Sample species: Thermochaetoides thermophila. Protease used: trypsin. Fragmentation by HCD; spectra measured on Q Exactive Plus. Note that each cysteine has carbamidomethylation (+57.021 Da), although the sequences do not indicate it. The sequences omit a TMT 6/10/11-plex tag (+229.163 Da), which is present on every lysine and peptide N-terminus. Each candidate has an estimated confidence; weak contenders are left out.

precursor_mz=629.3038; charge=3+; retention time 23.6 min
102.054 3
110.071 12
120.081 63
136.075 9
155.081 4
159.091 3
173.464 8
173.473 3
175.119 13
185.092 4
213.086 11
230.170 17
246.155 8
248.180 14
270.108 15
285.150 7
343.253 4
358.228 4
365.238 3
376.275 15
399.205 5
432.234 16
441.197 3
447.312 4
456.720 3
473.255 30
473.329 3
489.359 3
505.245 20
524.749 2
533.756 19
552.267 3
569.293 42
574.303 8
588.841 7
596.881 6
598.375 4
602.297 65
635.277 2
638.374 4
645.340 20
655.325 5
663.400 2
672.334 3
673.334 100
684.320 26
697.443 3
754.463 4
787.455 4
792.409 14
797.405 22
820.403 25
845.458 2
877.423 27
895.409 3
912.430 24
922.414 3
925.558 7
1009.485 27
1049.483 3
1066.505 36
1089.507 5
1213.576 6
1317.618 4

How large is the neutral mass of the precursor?
Evaluating 3 × (m/z − 1.00728) gives 1884.890 Da.

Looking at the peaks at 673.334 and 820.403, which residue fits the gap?
That is a gap of 147.069, so it matches phenylalanine (F) (residue mass 147.068).

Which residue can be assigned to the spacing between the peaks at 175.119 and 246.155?
Difference 71.036, in line with alanine (A) (residue mass 71.037).

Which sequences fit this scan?
GADEAFGPDLDHWAR
Probability: 99%
Other candidates: none

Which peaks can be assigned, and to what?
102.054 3 Imm-E
110.071 12 Imm-H
120.081 63 Imm-F
136.075 9 unknown
155.081 4 int GP
159.091 3 Imm-W
173.464 8 unknown
173.473 3 unknown
175.119 13 y1
185.092 4 int PD-CO
213.086 11 int PD
230.170 17 intact tag
246.155 8 y2
248.180 14 unknown
270.108 15 int GPD
285.150 7 y4++
343.253 4 unknown
358.228 4 b2
365.238 3 unknown
376.275 15 unknown
399.205 5 y6++
432.234 16 y3
441.197 3 int PDLD
447.312 4 unknown
456.720 3 y7++
473.255 30 b3
473.329 3 unknown
489.359 3 unknown
505.245 20 y8++
524.749 2 y9-H2O++
533.756 19 y9++
552.267 3 y4-NH3
569.293 42 y4
574.303 8 a4
588.841 7 unknown
596.881 6 unknown
598.375 4 unknown
602.297 65 b4
635.277 2 unknown
638.374 4 unknown
645.340 20 a5
655.325 5 b5-H2O
663.400 2 unknown
672.334 3 unknown
673.334 100 b5
684.320 26 y5
697.443 3 unknown
754.463 4 unknown
787.455 4 unknown
792.409 14 a6
797.405 22 y6
820.403 25 b6
845.458 2 unknown
877.423 27 b7
895.409 3 y7-NH3
912.430 24 y7
922.414 3 unknown
925.558 7 unknown
1009.485 27 y8
1049.483 3 y9-NH3
1066.505 36 y9
1089.507 5 b9
1213.576 6 y10
1317.618 4 b11

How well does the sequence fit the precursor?
Using the theoretical m/z of 629.3059, one obtains an error of -3.3 ppm.

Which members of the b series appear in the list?
b2, b3, b4, b5, b6, b7, b9 and b11.

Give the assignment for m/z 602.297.
Ion: b4. m/z: 602.297. Corresponds to the first 4 residues (GADE), charge 1+.